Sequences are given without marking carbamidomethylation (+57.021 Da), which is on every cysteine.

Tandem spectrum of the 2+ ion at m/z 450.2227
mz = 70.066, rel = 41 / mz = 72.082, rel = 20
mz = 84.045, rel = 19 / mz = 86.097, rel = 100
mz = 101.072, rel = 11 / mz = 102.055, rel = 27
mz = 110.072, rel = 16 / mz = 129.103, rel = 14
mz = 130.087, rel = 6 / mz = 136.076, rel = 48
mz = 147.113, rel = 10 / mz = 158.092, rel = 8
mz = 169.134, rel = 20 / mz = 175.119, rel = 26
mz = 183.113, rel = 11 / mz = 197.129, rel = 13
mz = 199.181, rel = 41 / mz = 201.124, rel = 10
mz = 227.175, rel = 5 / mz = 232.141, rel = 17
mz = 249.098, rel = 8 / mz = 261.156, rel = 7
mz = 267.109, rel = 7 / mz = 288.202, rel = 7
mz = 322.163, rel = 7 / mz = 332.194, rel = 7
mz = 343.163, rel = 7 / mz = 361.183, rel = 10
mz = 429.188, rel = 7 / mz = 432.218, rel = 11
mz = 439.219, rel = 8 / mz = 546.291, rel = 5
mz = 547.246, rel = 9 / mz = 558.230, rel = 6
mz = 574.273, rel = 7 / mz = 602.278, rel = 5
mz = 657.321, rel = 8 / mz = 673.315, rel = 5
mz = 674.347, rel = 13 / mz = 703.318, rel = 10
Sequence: PVEHFDR
Chance of being right: 0.45
Measured neutral mass: 898.431 Da
Explained peaks: 70.066 [Imm-P], 72.082 [Imm-V], 84.045 [Imm-E-H2O], 102.055 [Imm-E], 110.072 [Imm-H], 158.092 [y1-NH3], 169.134 [a2], 175.119 [y1], 197.129 [b2], 343.163 [y5-H2O^2], 574.273 [y4], 703.318 [y5]

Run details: Proteolytic enzyme: trypsin. Fragmentation mode: HCD.